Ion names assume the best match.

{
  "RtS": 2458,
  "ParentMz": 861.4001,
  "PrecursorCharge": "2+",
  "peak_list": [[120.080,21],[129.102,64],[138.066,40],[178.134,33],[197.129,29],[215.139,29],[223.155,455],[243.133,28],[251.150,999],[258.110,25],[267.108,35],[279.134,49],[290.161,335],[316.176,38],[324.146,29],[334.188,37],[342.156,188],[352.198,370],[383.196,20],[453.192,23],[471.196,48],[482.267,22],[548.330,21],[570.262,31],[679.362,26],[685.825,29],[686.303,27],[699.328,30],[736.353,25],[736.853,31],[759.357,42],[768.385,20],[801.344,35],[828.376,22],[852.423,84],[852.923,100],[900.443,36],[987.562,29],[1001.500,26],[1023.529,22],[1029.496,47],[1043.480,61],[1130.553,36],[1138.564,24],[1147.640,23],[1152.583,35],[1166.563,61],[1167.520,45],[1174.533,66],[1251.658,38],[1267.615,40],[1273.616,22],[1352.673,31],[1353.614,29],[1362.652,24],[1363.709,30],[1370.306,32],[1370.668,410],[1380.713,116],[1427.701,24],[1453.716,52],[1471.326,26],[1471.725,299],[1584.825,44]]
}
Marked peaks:
342.156	y(2)
471.196	y(3)
570.262	y(4)
251.150	b(2)
352.198	b(3)
548.330	b(5)
679.362	b(6)
759.357	b(13)²⁺
324.146	y(2)-H2O
453.192	y(3)-H2O
334.188	b(3)-H2O
1362.652	b(12)-H2O
223.155	a(2)
197.129	int. PV
215.139	int. LT
258.110	int. QE
267.108	int. EH
Sequence: HLTPVMSQEEVEHW
Estimated confidence: 99%
Elemental formula: C76H112N20O24S
Theoretical neutral mass: 1720.7879 Da
Mass error: -1.3 ppm
Protein: Glycylpeptide N-tetradecanoyltransferase 1 (NMT1, P30419)
Location: 361-374
Observed mass: 1720.786 Da

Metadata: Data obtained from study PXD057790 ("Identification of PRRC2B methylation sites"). Species of origin: Homo sapiens. Sample details: strain: HEK 293T; extract: chymotrypsin digest. The protease here was chymotrypsin. For these measurements the instrument was Q Exactive and fragmentation was done by HCD.